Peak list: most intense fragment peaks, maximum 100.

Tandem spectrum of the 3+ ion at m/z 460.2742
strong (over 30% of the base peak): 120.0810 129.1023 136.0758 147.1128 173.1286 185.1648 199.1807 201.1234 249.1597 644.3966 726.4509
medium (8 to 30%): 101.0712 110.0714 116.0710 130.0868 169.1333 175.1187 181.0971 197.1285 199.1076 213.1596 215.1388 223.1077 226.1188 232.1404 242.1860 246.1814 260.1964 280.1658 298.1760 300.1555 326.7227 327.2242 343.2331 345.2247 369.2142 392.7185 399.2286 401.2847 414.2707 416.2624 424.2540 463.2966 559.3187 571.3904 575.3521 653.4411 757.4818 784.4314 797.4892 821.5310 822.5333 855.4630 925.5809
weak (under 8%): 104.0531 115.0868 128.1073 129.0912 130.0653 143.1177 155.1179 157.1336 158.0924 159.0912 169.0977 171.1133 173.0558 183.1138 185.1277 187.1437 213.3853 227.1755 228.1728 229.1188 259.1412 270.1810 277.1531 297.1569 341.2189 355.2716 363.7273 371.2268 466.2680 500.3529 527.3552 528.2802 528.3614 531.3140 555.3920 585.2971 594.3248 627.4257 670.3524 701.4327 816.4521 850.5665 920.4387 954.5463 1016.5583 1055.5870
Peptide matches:
1) LLPTVAPQE[+14.0157]ALGR | strong
Modified residues: methylation on E9; Calculated mass: 1377.7980 Da; Neutral mass: 1377.801 Da
Assignments: 101.07 = imm Q, 158.09 = y1-NH3, 175.12 = y1, 199.18 = a2, 227.18 = b2, 232.14 = y2, 280.17 = y5 2+, 345.22 = y3, 392.72 = y7 2+, 416.26 = y4, 559.32 = y5, 670.35 = y6-NH3, 784.43 = y7, 855.46 = y8, 954.55 = y9, 1055.59 = y10

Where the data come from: The sample was obtained from Maribacter sp. MAR_2009_72. The proteins had been digested by trypsin. Recorded with HCD fragmentation (instrument: Q Exactive HF).